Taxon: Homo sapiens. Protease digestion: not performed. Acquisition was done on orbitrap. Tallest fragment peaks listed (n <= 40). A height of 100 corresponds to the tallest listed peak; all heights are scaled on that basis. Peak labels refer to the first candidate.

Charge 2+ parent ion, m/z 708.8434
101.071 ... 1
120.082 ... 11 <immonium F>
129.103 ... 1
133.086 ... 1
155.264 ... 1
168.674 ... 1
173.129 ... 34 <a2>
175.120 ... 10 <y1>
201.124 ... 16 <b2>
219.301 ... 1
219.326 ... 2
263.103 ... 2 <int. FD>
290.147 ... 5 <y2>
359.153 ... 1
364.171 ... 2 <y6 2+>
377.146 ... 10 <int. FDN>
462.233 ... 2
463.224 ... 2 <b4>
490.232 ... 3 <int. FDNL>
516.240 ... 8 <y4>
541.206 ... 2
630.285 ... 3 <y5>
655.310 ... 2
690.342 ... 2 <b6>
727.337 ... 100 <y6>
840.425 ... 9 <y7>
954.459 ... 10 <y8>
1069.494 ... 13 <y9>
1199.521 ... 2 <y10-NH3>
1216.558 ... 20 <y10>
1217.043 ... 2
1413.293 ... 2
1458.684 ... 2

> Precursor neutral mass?
With 1.00728 as the proton mass, (m/z − 1.00728) × 2 = 1415.672 Da.

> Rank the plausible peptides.
TVFDNLPNPEDR 99%

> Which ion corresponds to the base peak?
m/z 727.337: y6, the last 6 residues (PNPEDR), charge 1+.